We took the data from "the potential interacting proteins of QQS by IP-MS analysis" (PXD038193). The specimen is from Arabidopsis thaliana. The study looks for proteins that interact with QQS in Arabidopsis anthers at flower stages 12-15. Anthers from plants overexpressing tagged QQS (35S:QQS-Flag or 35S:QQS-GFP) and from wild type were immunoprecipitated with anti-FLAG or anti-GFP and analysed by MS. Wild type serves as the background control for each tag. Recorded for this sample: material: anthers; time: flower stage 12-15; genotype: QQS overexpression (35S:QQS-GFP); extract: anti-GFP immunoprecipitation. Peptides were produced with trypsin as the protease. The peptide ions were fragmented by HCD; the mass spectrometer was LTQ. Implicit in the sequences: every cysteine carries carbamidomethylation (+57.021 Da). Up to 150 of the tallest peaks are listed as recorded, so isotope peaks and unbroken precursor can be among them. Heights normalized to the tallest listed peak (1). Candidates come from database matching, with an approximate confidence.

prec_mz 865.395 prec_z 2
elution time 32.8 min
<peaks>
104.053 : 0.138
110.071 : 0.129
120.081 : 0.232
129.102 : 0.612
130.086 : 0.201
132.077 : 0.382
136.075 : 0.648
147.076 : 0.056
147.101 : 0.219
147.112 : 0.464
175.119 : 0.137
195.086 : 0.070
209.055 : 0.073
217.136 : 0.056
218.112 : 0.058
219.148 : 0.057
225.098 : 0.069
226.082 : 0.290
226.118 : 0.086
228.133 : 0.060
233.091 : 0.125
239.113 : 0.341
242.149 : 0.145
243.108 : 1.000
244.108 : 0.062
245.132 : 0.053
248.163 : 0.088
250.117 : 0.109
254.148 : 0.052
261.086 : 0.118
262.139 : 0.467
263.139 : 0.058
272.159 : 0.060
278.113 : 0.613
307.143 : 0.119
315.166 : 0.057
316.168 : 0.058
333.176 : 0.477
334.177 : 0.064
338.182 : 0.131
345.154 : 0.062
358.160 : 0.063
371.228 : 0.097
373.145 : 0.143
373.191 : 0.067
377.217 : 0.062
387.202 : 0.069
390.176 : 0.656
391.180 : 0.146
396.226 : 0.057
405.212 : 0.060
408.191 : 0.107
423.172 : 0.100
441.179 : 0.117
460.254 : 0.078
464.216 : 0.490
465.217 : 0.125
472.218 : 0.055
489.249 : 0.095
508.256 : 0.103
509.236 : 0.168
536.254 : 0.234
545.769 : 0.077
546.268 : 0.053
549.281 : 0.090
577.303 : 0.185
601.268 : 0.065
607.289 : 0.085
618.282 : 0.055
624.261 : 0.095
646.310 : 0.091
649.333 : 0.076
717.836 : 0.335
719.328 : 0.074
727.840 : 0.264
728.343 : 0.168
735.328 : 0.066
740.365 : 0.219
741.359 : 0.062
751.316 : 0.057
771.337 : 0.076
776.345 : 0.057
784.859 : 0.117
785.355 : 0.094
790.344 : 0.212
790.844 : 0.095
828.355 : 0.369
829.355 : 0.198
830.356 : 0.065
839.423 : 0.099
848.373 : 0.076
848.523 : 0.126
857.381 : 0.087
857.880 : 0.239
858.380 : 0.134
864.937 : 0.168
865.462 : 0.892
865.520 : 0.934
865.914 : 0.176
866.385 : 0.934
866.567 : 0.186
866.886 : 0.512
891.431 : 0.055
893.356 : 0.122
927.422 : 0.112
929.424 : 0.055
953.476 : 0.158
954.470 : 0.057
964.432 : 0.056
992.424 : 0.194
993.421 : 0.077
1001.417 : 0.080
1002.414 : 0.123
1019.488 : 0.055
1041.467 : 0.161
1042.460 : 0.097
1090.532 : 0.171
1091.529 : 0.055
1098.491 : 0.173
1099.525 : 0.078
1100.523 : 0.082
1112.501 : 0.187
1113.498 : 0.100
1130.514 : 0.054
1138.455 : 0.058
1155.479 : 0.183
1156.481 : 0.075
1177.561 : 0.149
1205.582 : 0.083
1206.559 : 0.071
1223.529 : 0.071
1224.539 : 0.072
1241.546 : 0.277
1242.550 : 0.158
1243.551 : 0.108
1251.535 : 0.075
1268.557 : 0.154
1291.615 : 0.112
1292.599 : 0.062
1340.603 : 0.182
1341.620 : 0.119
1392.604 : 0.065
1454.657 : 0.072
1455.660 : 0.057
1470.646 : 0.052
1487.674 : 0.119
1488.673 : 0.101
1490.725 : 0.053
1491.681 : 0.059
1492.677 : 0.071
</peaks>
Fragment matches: 243.108 -> b2, 390.176 -> b3, 129.102 -> y1-H2O, 464.216 -> y8^2+, 147.112 -> y1, 828.355 -> y7, 226.082 -> b2-NH3, 1241.546 -> y11, 120.081 -> imm F, 130.086 -> y1-NH3, 829.355 -> y7 isotope, 1112.501 -> y10, 1340.603 -> y12, 509.236 -> y4, 1041.467 -> y9, 1242.550 -> y11 isotope, 391.180 -> b3 isotope, 373.145 -> b3-NH3, 1487.674 -> y13, 307.143 -> y2, 927.422 -> y8, 1243.551 -> y11 2nd isotope, 408.191 -> y3, 1488.673 -> y13 isotope, 1113.498 -> y10 isotope, 624.261 -> y5, 489.249 -> b4, 771.337 -> y6, 1224.539 -> y11-H2O isotope, 1223.529 -> y11-H2O, 225.098 -> b2-H2O, 735.328 -> y13-H2O^2+, 830.356 -> y7 2nd isotope, 601.268 -> b5-NH3, 618.282 -> b5, 472.218 -> b4-NH3, 1470.646 -> y13-NH3
Ranked matches: {"NQFVEANVGFDTTCK": "confident"}
Chemical formula: C74H112N20O26S
Monoisotopic mass: 1728.7777 Da
Matched intensity: 31%
Backbone bonds with an ion: 13 of 14